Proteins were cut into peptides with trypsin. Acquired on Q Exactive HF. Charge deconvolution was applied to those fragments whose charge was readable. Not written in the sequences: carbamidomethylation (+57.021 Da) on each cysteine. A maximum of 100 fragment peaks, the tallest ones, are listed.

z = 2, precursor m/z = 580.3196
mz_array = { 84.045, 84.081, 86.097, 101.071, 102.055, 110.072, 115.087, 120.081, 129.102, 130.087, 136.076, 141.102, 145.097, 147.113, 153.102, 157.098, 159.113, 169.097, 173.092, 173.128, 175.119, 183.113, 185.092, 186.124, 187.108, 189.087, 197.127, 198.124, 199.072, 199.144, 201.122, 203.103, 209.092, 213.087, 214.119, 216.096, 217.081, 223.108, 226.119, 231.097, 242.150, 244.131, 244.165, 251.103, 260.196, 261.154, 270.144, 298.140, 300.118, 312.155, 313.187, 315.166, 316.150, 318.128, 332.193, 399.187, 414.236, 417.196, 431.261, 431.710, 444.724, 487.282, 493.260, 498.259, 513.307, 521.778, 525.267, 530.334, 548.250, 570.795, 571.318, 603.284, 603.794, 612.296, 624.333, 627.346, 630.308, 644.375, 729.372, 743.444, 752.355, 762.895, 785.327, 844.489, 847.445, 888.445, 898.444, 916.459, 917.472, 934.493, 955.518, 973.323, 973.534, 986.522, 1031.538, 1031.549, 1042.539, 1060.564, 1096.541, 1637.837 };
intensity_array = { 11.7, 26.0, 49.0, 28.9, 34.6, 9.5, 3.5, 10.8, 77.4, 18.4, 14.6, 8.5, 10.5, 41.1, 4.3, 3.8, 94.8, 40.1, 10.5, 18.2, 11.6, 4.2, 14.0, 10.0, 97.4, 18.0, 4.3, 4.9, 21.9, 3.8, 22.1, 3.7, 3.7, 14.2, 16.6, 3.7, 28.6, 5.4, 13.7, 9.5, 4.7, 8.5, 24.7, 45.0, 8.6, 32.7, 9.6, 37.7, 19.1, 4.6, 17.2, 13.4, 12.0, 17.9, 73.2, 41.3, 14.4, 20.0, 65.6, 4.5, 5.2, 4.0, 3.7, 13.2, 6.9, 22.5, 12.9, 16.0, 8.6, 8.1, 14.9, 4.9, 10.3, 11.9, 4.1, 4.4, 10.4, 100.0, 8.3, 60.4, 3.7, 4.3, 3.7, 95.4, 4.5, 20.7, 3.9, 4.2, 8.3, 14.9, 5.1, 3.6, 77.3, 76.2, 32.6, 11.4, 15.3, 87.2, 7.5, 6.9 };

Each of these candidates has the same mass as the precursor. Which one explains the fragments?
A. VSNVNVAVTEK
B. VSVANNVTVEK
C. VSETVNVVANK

Answer: C
Matches (b and y ions) = 4 for A, 4 for B and 15 for C.

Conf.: firm
Peak labels: 644.375: y6, 187.108: b2, 844.489: y8, 159.113: a2, 1060.564: y10, 129.102: y1-H2O, 973.534: y9, 332.193: y3, 431.261: y4, 743.444: y7, 399.187: b4-H2O, 147.113: y1, 169.097: b2-H2O, 298.140: b3-H2O, 102.055: Imm-E, 261.154: y2, 217.081: internal SE, 84.081: Imm-K-NH3, 521.778: y10-H2O++, 201.122: internal TV, 199.072: internal SE-H2O, 417.196: b4, 300.118: internal SET-H2O, 130.087: y1-NH3, 173.128: internal TV-CO, 189.087: internal SE-CO, 318.128: internal SET, 313.187: internal VNV, 214.119: internal VN, 530.334: y5, 571.318: p-H2O++, 414.236: y4-NH3, 213.087: internal ET-H2O, 315.166: y3-NH3, 498.259: b5-H2O, 316.150: b3, 612.296: b6-H2O, 84.045: Imm-E-H2O, 630.308: b6, 186.124: internal VN-CO, 231.097: internal ET, 244.131: y2-NH3, 729.372: b7, 513.307: y5-NH3, 955.518: y9-H2O, 627.346: y6-NH3, 183.113: internal TV-H2O, 199.144: internal VV, 203.103: internal ET-CO